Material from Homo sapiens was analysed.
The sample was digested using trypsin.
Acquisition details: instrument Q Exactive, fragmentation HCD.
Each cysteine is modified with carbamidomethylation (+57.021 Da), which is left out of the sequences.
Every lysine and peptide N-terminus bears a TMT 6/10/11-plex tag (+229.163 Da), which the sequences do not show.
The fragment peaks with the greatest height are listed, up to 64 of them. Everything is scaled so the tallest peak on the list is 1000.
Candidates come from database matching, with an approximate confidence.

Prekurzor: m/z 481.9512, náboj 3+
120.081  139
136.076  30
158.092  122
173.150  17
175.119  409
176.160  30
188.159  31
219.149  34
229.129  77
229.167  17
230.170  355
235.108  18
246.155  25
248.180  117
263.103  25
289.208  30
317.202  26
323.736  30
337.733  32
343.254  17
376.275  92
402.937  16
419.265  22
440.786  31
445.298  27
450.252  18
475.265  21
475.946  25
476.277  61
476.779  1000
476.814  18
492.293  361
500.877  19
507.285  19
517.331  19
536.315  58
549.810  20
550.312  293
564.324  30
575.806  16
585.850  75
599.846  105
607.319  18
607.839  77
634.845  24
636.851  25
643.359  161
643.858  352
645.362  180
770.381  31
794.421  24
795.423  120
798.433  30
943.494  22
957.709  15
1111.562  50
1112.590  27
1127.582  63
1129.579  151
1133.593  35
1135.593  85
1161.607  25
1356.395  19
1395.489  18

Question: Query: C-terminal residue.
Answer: R, that is, arginine.

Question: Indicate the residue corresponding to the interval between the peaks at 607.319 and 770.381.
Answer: A gap of 163.062 fits tyrosine (Y), residue mass 163.063.

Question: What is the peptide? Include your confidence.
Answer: SKYDFVAR (99%)

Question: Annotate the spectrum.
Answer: 120.08: immonium F, 136.08: immonium Y, 158.09: y1-NH3, 175.12: y1, 229.13: y2-NH3, 230.17: cleaved tag, 235.11: int. DF-CO, 246.16: y2, 263.10: int. DF, 289.21: a1, 317.20: b1, 337.73: b2++, 419.27: b3++, 475.27: y4-NH3, 475.95: precursor-H2O+++, 476.28: precursor-NH3+++, 476.78: b4++, 492.29: y4, 550.31: b5++, 564.32: y7++, 599.85: b6++, 607.32: y5, 770.38: y6

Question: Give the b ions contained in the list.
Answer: b1, b2, b3, b4, b5 and b6.

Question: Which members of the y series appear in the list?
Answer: y1, y2, y4, y5, y6 and y7.

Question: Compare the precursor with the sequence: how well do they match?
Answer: The calculated value is m/z 481.9502, and the resulting error is +2.1 ppm.